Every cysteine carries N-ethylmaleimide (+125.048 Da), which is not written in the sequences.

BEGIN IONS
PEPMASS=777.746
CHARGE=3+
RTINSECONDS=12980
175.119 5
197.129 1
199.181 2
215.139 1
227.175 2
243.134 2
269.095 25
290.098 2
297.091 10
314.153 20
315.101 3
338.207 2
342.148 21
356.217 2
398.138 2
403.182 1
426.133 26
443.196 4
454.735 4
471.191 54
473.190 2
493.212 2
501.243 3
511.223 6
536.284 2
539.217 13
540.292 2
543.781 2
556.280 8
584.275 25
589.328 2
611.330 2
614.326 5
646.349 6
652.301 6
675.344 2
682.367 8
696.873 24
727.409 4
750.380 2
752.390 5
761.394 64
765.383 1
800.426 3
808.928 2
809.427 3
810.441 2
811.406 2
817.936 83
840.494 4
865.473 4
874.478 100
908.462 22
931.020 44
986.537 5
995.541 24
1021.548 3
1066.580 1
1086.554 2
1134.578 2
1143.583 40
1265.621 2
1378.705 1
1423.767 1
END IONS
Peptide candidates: {"CLEILIETNRLPEAAFFAR": 0.99}
Modified residues: only the fixed ones
Calculated monoisotopic mass: 2330.2093 Da
Matched intensity: 76%
Backbone bonds with an ion: 15 of 18
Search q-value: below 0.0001
Order not fixed by the main ion series: C1-L2, F16-A18
Fragment annotation:
mz,ion
874.478,y15++
817.936,y14++
761.394,y13++
471.191,b3+
931.020,y16++
584.275,b4+
995.541,y17++
696.873,y12++
908.462,y8+
342.148,b2+
314.153,a2+
556.280,a4+
682.367,y6+
646.349,y11++
175.119,y1+
986.537,y17-H2O++
454.735,y8++
865.473,y15-H2O++
443.196,a3+
1021.548,y9+
501.243,ETNR internal
809.427,y14-NH3++
227.175,IL internal
811.406,y7+
540.292,y4+
199.181,IL-CO internal
243.134,LE internal
611.330,y5+
356.217,LEI internal
810.441,b6+
808.928,y14-H2O++
589.328,y10++
338.207,LEI-H2O internal
215.139,LE-CO internal
1423.767,b11+

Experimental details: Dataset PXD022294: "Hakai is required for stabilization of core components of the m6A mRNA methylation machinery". The sample was taken from Drosophila melanogaster. The sample: strain: S2R+; material: cells; genotype: control knockdown (lacZ dsRNA). Protein digestion was performed with trypsin. Which instrument and fragmentation? Q Exactive Plus and HCD.